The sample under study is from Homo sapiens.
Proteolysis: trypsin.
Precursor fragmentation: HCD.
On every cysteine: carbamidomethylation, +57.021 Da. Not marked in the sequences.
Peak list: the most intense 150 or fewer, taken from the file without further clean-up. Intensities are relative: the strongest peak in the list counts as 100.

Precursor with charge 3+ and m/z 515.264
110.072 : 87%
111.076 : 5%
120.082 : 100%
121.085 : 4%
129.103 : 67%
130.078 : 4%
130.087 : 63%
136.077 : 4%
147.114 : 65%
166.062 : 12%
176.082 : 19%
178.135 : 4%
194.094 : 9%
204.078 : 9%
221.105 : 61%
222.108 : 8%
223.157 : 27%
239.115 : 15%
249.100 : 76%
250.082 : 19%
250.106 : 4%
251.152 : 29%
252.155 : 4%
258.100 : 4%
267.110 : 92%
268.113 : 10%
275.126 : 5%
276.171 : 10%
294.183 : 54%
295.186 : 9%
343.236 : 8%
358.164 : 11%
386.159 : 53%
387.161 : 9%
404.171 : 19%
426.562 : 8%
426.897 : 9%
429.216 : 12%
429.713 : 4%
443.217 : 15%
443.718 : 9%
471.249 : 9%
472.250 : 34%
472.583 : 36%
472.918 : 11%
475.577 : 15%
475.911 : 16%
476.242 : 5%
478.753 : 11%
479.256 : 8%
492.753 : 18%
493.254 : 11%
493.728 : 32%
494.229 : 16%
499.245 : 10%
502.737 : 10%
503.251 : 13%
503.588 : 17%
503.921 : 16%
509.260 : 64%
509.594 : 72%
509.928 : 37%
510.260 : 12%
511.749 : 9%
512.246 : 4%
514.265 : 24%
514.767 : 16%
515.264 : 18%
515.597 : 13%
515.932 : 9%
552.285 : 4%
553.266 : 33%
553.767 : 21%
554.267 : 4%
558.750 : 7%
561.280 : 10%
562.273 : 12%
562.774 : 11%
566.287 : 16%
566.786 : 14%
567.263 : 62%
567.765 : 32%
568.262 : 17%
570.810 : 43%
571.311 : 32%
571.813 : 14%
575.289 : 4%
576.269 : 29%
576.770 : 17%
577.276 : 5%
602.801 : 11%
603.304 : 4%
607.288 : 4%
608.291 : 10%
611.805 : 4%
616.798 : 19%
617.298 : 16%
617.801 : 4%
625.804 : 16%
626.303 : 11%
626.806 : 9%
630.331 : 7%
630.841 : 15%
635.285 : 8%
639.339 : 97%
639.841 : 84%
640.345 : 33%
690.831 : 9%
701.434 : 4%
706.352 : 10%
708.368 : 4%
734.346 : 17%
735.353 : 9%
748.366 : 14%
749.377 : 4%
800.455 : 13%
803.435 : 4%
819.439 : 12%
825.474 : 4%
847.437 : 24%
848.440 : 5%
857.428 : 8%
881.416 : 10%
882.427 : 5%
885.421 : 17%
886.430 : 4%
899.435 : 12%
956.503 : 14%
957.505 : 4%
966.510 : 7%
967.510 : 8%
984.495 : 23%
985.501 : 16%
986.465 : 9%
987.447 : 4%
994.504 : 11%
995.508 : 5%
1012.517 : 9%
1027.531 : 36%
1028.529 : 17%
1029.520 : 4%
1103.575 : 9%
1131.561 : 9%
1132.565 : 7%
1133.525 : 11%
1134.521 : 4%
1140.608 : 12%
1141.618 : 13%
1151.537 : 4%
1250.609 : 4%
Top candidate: EHHLSDREFVFK [0.99]
Calculated mass: 1542.7579 Da
Explained intensity: 67%
Backbone bonds with an ion: 9 of 11
Protein match: Alpha-ketoglutarate-dependent dioxygenase alkB homolog 3 (ALKBH3, Q96Q83)
Position in protein: 46-57
Neutral mass: 1542.770 Da
Residues the ladder does not order: S5-D6, R7-E8
Ions assigned: H immonium = 110.072; H immonium isotope = 111.076; F immonium = 120.082; F immonium isotope = 121.085; y1-H2O = 129.103; y1-NH3 = 130.087; y1 = 147.114; int. HL-CO = 223.157; a2 = 239.115; b2-H2O = 249.100; b2-H2O isotope = 250.106; int. HL = 251.152; int. HL isotope = 252.155; b2 = 267.110; b2 isotope = 268.113; int. HH = 275.126; y2-H2O = 276.171; y2 = 294.183; y2 isotope = 295.186; b3-H2O = 386.159; b3-H2O isotope = 387.161; b3 = 404.171; y10+++ = 426.562; y10+++ isotope = 426.897; y11+++ = 472.250; y11+++ isotope = 472.583; y11+++ 2nd isotope = 472.918; b8-H2O++ = 493.728; b8-H2O++ isotope = 494.229; b4-H2O = 499.245; b8++ = 502.737; precursor-H2O+++ = 509.260; precursor-H2O+++ isotope = 509.594; precursor-H2O+++ 2nd isotope = 509.928; precursor-H2O+++ 3rd isotope = 510.260; precursor+++ = 515.264; precursor+++ isotope = 515.597; precursor+++ 2nd isotope = 515.932; b9-H2O++ = 567.263; b9-H2O++ isotope = 567.765; b9-H2O++ 2nd isotope = 568.262; y9++ = 570.810; y9++ isotope = 571.311; y9++ 2nd isotope = 571.813; b9++ = 576.269; b9++ isotope = 576.770; b9++ 2nd isotope = 577.276; b10-H2O++ = 616.798; b10-H2O++ isotope = 617.298; b10-H2O++ 2nd isotope = 617.801; b10++ = 625.804; b10++ isotope = 626.303; b10++ 2nd isotope = 626.806; y10-H2O++ = 630.331; y10++ = 639.339; y10++ isotope = 639.841; y10++ 2nd isotope = 640.345; b11-NH3++ = 690.831; y6 = 825.474; y8 = 1027.531; y8 isotope = 1028.529; b9-H2O = 1133.525; b9-H2O isotope = 1134.521; y9 = 1140.608; y9 isotope = 1141.618; b9 = 1151.537; b10 = 1250.609